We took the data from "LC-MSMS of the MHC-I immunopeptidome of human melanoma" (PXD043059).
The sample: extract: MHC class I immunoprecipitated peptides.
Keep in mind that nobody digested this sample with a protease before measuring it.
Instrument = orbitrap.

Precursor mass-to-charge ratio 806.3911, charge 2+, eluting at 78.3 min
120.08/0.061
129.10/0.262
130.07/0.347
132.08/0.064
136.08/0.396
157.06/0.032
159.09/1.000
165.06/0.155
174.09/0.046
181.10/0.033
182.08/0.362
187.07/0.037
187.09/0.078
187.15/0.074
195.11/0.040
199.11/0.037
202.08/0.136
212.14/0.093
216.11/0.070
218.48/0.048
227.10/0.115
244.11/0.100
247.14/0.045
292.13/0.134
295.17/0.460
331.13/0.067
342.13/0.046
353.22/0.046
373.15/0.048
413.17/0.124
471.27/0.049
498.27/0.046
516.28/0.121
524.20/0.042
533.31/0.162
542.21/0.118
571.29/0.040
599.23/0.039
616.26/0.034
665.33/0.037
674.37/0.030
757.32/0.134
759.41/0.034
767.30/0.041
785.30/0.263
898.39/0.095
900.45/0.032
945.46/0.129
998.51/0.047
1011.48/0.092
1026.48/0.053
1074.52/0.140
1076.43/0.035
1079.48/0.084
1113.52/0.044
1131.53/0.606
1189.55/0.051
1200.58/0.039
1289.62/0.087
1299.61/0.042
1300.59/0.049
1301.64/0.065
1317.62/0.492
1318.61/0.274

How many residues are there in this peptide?
It has 13 residues.

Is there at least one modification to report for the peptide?
None.

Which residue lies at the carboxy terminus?
The residue is tyrosine (Y).

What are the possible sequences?
#1 KIYQPEGEEGWLY (secure)

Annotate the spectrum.
136.08  imm. Y
159.09  imm. W
182.08  y1
187.07  int. EG
199.11  int. PE-CO
216.11  int. GW-CO
227.10  int. PE
244.11  int. GW
292.13  int. YQ
295.17  y2
373.15  int. EGW
413.17  int. PEGE
516.28  b4-NH3
533.31  b4
542.21  int. PEGEE
599.23  int. PEGEEG
759.41  b6
945.46  b8
1074.52  b9
1113.52  b10-H2O
1131.53  b10
1289.62  a11
1299.61  b11-H2O
1300.59  b11-NH3
1317.62  b11

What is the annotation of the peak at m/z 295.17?
The ion y2 accounts for m/z 295.17: the last 2 residues (LY), charge 1+.